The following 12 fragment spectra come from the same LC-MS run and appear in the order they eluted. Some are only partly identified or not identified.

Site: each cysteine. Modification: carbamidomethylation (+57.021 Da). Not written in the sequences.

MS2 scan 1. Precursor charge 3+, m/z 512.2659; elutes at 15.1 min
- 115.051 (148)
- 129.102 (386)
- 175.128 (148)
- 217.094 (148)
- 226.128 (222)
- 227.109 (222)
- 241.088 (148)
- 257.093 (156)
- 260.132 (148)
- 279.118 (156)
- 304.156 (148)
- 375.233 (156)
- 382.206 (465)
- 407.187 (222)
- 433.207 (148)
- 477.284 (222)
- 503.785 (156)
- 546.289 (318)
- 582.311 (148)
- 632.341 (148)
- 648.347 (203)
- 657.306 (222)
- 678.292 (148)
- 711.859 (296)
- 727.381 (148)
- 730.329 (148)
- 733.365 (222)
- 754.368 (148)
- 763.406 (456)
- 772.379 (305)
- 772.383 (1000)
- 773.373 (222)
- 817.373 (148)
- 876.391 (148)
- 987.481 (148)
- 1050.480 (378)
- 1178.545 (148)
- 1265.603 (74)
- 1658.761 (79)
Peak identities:
- y2, 304.16
- y3, 433.21
- y4, 546.29
- y6, 772.38
- y8, 1050.48
- b6, 763.41
- b6++, 382.21
- y6-H2O, 754.37
Peptide: IDKKYDPELEER
Estimated confidence: 0.90
Calculated mass: 1533.7675 Da | Cleavages seen: 5 of 11 | From protein: Transgelin (LOC109055956, A0A9R1SSH3) | Protein positions: 47-58

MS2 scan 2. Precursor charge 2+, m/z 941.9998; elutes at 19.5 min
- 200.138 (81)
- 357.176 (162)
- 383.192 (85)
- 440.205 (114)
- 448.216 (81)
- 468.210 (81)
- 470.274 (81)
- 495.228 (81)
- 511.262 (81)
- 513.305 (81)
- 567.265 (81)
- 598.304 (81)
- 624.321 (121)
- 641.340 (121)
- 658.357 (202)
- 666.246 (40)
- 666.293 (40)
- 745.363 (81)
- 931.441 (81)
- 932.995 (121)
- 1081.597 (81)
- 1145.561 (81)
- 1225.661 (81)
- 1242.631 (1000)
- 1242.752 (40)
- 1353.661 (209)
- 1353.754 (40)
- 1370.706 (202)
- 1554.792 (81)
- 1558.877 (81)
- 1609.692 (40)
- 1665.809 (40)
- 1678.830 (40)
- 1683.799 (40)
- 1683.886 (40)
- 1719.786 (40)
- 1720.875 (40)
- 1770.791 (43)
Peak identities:
- y7, 658.36
- y10, 931.44
- y12, 1145.56
- y13, 1242.63
- y14, 1370.71
- y16, 1554.79
- y17, 1683.89
- b2, 200.14
- b5, 513.31
- b10, 1081.60
- b12, 1225.66
- y14-NH3, 1353.66
- b4-NH3, 383.19
- precursor-H2O++, 933.00
Peptide: AKEAIQPTLEGSPTGGQAK
Estimated confidence: 0.90
Calculated mass: 1881.9796 Da | Cleavages seen: 8 of 18 | From protein: Uncharacterized LOC109058446 (apoa2, A0A8C2GIT7) | Protein positions: 71-89

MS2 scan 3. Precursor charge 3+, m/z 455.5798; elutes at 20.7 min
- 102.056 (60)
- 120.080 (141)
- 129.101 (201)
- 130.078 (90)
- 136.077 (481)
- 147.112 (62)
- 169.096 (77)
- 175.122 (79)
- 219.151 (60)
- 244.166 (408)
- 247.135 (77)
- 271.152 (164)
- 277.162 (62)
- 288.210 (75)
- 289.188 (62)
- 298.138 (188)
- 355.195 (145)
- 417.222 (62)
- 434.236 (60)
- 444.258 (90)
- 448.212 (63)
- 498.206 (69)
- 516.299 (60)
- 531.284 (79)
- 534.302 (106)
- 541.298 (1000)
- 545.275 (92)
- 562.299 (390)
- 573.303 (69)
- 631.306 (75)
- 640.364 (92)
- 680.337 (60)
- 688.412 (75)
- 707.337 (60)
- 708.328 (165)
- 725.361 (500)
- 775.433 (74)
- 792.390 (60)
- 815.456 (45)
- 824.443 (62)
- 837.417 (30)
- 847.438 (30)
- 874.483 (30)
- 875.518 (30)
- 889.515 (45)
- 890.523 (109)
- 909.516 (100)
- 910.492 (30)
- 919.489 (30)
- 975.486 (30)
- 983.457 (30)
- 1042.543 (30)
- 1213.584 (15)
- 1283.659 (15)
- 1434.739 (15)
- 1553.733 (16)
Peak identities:
- y1, 147.11
- y2, 244.17
- y5, 541.30
- y5++, 271.15
- y6, 640.36
- b5, 562.30
- b6, 725.36
- y1-H2O, 129.10
- y3-H2O, 355.20
- b5-NH3, 545.28
- b6-NH3, 708.33
- b9-NH3, 975.49
- a5, 534.30
- internal-PA, 169.10
- internal-PAE, 298.14
- Imm-E, 102.06
- Imm-Y, 136.08
Peptide: KVGNYYVPAEPK
Estimated confidence: 0.90
Calculated mass: 1363.7136 Da | Cleavages seen: 5 of 11 | From protein: Large ribosomal subunit protein uL30 (LOC109111823, A0A8C2L650) | Protein positions: 101-112

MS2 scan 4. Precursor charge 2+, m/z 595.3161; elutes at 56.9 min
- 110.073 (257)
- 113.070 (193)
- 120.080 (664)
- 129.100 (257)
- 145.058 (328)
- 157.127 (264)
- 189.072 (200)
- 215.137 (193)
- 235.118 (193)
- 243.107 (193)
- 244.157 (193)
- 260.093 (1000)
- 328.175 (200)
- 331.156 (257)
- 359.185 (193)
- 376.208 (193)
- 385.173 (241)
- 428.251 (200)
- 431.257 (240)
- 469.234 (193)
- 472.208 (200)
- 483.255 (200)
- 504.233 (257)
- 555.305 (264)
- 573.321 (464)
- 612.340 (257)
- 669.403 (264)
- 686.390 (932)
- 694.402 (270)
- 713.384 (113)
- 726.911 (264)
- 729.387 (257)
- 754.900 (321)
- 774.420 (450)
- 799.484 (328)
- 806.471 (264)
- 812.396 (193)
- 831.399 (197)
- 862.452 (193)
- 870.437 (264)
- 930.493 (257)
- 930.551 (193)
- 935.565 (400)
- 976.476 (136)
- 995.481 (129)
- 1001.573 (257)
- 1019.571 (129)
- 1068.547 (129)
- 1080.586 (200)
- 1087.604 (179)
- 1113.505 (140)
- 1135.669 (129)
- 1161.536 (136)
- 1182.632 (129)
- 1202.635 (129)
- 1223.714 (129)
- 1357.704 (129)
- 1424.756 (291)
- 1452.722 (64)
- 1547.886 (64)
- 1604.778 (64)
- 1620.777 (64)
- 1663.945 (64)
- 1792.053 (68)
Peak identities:
- y5, 573.32
- y6, 686.39
- y7, 799.48
- y9, 1001.57
- b2, 189.07
- b5, 504.23
- Imm-H, 110.07
- Imm-F, 120.08
Peptide: GMAMLIAAFHK
Estimated confidence: 0.90
Calculated mass: 1188.6148 Da | Cleavages seen: 4 of 10

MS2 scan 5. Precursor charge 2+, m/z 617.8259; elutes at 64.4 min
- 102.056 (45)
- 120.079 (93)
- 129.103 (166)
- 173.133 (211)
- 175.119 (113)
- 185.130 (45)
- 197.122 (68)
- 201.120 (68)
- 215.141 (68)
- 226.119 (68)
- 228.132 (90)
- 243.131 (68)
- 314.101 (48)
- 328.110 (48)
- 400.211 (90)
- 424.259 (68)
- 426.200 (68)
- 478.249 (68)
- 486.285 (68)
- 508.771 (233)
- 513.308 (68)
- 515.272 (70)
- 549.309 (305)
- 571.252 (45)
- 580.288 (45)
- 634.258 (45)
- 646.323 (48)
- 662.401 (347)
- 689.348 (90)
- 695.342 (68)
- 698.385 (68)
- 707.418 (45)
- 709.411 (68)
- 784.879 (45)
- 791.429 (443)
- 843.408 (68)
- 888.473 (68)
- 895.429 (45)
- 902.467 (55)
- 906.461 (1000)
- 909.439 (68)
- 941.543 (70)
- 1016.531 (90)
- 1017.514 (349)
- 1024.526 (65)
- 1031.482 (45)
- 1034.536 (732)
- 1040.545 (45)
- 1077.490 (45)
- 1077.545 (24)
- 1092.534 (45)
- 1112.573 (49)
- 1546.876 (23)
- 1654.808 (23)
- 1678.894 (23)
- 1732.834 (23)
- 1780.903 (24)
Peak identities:
- y8, 906.46
- y9, 1034.54
- b2, 201.12
- b6, 646.32
- b9, 1017.51
- y1-H2O, 129.10
- y8-H2O, 888.47
- y9-H2O, 1016.53
- y9-H2O++, 508.77
- Imm-E, 102.06
Peptide: TVQGLM(ox)ENKAK
Estimated confidence: 0.90
Calculated mass: 1233.6387 Da | Cleavages seen: 4 of 10

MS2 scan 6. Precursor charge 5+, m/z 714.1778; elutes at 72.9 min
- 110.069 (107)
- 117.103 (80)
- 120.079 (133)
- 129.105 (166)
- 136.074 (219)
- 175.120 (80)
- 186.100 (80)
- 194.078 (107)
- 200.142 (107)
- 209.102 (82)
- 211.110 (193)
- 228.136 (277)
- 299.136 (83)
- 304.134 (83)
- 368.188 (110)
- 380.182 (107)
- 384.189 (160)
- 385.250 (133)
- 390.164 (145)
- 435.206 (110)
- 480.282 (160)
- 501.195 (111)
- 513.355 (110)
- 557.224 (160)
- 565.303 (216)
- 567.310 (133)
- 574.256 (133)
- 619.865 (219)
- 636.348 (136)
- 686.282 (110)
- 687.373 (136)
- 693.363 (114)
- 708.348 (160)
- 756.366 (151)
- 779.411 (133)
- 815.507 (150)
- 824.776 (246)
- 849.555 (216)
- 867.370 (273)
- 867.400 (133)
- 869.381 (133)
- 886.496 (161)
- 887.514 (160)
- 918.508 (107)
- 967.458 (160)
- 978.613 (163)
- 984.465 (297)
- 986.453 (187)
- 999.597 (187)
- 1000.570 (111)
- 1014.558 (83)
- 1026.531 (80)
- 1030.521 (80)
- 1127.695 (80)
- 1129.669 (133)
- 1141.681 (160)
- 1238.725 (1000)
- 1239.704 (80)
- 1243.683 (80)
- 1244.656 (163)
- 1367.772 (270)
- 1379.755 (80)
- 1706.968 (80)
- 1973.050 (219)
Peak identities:
- y1, 175.12
- y6, 687.37
- y8, 886.50
- y9, 999.60
- y12, 1379.76
- b5, 557.22
- b9, 984.47
- b8-H2O, 867.37
- Imm-H, 110.07
Peptide: (pyro)-QSDKDQVTVIGAGVTLHEALAAHDQLAKEGVNIR
Estimated confidence: 0.60

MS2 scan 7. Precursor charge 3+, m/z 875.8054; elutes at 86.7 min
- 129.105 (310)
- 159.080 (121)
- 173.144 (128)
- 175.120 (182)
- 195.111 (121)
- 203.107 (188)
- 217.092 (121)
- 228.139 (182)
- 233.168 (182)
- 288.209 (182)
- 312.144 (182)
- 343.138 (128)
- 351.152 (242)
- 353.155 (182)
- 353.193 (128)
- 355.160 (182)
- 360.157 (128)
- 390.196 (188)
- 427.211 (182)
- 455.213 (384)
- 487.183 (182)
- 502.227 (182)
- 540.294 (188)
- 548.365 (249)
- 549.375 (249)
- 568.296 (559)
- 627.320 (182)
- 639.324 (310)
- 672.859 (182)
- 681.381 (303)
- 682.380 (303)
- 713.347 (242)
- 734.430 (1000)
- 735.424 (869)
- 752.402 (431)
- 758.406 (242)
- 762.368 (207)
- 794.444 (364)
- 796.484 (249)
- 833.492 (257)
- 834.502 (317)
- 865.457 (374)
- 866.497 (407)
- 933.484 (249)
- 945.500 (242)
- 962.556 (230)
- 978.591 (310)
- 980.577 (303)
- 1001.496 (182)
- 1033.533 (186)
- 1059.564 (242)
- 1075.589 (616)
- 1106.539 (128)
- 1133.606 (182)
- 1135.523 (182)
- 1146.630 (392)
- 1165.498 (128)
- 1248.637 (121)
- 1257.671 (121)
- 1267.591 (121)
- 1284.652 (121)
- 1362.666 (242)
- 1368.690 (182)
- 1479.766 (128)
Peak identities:
- y1, 175.12
- y4, 548.37
- y6, 734.43
- y7, 833.49
- y9, 1075.59
- y10, 1146.63
- b6, 639.32
- b7, 752.40
- b9, 978.59
- b14, 1479.77
- y11-H2O, 1257.67
- y12-H2O++, 672.86
Peptide: LAPGHYIIIPSTSEANQVGEFLLR
Estimated confidence: 0.90
Calculated mass: 2624.3962 Da | Cleavages seen: 9 of 23

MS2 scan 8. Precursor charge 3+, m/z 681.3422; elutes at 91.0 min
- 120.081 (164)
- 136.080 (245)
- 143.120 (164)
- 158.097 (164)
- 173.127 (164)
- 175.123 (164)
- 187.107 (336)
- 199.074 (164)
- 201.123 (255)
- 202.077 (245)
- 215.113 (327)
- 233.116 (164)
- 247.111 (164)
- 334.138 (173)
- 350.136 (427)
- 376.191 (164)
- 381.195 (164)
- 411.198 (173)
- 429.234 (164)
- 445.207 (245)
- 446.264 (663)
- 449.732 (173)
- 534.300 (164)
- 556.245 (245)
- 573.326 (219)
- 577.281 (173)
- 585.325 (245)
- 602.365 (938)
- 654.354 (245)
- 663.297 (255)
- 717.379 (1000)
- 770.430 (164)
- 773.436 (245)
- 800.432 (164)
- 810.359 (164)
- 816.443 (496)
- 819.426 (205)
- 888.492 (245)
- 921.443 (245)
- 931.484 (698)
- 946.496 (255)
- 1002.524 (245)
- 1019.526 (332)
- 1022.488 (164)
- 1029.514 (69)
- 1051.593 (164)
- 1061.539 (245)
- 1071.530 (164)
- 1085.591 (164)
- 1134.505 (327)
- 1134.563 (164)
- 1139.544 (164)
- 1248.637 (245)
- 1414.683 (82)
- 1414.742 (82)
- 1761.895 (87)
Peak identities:
- y4, 446.26
- y6, 602.37
- y7, 717.38
- y8, 816.44
- y9, 931.48
- y10, 1002.52
- y17++, 921.44
- b2, 201.12
- y6-NH3, 585.33
- y12-H2O, 1248.64
- b4-H2O, 445.21
- b9-H2O, 1022.49
- a2, 173.13
- internal-SFD, 350.14
- Imm-F, 120.08
Peptide: ISFDLAEYTADVDGVGTLR
Estimated confidence: 0.90
Calculated mass: 2041.0004 Da | Cleavages seen: 7 of 18

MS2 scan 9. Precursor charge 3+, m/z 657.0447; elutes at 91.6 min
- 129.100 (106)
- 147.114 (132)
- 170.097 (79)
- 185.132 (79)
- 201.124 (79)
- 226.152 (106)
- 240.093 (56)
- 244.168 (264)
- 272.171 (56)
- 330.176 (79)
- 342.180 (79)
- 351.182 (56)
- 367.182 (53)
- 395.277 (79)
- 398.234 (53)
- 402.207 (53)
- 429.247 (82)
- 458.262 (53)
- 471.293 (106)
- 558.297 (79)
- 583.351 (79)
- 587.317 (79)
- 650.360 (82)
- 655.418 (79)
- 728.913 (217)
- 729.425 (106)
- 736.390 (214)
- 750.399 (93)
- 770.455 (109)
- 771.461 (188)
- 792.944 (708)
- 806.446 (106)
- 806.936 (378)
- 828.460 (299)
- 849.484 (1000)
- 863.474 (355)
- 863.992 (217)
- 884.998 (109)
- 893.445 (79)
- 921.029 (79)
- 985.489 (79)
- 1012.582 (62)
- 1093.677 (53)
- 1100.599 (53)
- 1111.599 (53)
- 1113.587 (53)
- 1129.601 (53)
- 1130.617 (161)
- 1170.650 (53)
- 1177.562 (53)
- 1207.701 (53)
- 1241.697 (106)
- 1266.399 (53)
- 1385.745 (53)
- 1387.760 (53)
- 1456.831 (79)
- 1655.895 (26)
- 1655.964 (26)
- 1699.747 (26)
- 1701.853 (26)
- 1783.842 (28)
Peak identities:
- y2, 272.17
- y16, 1655.90
- y16++, 828.46
- y17++, 885.00
- b2, 201.12
- b15++, 736.39
- b16++, 792.94
- b17++, 849.48
Peptide: LSLAKGVSM(ox)SLPSSPLLPR
Estimated confidence: 0.40
Other candidates: SLALDLRGTRTLFLHQK (0.10)

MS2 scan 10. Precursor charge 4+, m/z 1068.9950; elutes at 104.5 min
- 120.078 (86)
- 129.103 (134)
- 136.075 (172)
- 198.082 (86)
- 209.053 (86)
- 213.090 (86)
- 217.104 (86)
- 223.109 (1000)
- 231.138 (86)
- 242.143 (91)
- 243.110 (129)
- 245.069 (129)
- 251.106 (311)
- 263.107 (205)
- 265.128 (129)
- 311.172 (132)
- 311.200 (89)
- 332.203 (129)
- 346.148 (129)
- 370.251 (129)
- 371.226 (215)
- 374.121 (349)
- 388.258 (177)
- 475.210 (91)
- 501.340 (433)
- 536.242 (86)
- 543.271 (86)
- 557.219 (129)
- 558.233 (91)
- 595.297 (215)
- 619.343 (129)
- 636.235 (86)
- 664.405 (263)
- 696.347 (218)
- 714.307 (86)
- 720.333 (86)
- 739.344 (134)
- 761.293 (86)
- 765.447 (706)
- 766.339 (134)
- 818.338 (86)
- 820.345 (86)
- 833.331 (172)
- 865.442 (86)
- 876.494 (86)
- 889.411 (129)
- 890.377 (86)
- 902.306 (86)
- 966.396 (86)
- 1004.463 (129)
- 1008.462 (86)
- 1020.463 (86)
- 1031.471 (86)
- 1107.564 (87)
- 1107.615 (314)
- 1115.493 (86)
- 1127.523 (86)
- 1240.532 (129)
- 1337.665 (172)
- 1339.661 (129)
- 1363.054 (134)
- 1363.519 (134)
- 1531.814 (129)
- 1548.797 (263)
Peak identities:
- y3, 388.26
- y4, 501.34
- y5, 664.41
- y6, 765.45
- y9, 1107.62
- y13, 1548.80
- b2, 251.11
- b7, 902.31
- y1-H2O, 129.10
- y3-NH3, 371.23
- a2, 223.11
- internal-DEE, 374.12
- internal-PNTED, 557.22
- Imm-F, 120.08
- Imm-Y, 136.08
Peptide: SYFDEEMNQILKDEGDDTKGFFDPNTEDNLTYLQLK
Estimated confidence: 0.60

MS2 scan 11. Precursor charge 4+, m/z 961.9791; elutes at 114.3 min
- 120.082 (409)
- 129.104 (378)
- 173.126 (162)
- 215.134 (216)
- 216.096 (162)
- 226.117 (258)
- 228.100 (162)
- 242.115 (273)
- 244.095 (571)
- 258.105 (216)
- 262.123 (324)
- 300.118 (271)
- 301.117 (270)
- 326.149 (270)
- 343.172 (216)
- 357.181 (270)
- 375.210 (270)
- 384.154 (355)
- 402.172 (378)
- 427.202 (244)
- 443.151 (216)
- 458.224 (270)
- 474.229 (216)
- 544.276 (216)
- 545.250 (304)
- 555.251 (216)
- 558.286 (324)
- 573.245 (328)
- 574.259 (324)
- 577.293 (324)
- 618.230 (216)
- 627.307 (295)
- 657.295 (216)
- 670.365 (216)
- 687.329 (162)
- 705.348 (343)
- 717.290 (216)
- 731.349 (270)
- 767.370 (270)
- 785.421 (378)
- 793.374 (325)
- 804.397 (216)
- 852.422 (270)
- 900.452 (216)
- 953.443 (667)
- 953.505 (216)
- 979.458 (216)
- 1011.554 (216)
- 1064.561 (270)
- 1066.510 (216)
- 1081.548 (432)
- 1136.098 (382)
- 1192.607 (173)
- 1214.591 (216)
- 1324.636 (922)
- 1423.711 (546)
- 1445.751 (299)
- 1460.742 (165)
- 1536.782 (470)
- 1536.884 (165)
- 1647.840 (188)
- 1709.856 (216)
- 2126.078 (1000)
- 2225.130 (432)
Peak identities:
- y5, 705.35
- y7, 953.44
- y8, 1081.55
- y10, 1324.64
- y11, 1423.71
- y12, 1536.78
- y18, 2126.08
- y19, 2225.13
- b3, 357.18
- b5, 573.25
- y4-H2O, 558.29
- y5-H2O, 687.33
- y13-NH3, 1647.84
- b5-H2O, 555.25
- internal-AGD, 244.10
- internal-GAGD, 301.12
- internal-QSEI, 458.22
- Imm-F, 120.08
Peptide: IDQSEIVDTTGAGDAFVGGFLSQLVQDKTFEQCIR
Estimated confidence: 0.90
Calculated mass: 3843.8625 Da | Cleavages seen: 10 of 34

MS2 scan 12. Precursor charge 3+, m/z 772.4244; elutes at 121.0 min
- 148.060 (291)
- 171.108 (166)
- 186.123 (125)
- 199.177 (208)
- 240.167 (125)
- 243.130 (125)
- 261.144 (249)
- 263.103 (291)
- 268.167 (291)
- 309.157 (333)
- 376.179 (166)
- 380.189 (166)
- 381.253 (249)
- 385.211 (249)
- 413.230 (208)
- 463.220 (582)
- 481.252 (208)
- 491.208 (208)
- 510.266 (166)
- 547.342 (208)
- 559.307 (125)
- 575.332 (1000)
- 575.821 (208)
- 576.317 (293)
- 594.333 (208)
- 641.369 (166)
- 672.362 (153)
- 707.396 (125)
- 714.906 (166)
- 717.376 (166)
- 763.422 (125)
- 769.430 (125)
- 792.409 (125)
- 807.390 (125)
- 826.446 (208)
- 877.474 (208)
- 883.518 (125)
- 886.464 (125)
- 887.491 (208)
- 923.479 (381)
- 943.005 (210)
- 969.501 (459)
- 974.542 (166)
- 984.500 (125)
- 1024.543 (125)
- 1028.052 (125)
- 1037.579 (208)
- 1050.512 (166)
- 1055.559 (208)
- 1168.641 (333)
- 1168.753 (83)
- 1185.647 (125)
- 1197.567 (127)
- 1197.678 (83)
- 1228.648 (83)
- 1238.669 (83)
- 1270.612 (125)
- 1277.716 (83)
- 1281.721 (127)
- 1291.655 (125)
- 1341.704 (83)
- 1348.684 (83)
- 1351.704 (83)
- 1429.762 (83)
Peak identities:
- y1, 148.06
- y2, 261.14
- b6, 575.33
- b8, 769.43
- b11, 1055.56
- b12, 1168.64
- b13, 1281.72
- b13++, 641.37
- b14++, 714.91
- b17++, 886.46
- b18++, 943.01
- b20++, 1028.05
- y2-H2O, 243.13
- b12-H2O++, 575.82
- b12-NH3++, 576.32
- b15-H2O++, 763.42
- b17-H2O++, 877.47
- internal-PPNA, 380.19
- internal-FDVE, 491.21
Peptide: GHPGIIPPNATLIFDVELIGLE
Estimated confidence: 0.90
Calculated mass: 2314.2573 Da | Cleavages seen: 10 of 21

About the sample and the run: Material from Cyprinus carpio was analysed. Sample details: material: skin mucus; treatment: non-exposed control; group: non-exposed control. Digestion: trypsin. Run on TripleTOF 5600.